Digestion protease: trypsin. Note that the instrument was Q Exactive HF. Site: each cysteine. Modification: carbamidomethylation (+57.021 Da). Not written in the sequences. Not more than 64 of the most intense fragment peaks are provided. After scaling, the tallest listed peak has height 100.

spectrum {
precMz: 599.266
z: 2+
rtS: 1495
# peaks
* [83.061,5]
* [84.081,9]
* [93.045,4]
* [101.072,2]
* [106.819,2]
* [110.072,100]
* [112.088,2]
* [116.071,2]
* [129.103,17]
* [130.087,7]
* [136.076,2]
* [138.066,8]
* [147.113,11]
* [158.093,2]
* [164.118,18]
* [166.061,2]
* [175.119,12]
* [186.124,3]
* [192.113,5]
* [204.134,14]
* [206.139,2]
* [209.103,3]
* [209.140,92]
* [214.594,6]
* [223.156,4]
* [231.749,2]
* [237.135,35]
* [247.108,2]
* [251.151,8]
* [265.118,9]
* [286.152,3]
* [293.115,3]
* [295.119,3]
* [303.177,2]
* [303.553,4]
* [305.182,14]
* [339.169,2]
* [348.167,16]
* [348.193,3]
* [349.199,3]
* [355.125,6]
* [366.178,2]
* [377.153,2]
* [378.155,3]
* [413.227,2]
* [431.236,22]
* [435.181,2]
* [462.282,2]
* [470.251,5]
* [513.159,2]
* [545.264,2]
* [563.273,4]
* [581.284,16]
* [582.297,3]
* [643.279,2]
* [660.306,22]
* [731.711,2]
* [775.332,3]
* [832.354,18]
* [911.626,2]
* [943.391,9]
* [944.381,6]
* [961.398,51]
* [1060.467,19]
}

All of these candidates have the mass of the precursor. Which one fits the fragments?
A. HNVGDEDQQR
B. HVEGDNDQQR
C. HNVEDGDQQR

The answer is B. Ion matches (b and y): 4 for A, 10 for B and 4 for C.

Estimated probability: 99%
Labelled peaks: {"Q immonium": 101.072, "H immonium": 110.072, "R-NH3 immonium": 112.088, "y1-NH3": 158.093, "y1": 175.119, "a2": 209.140, "b2": 237.135, "y2-NH3": 286.152, "y2": 303.177, "b3-H2O": 348.167, "b3": 366.178, "y3-H2O": 413.227, "y3": 431.236, "y5-NH3": 643.279, "y5": 660.306, "y6": 775.332, "y7": 832.354, "y8-H2O": 943.391, "y8": 961.398, "y9": 1060.467}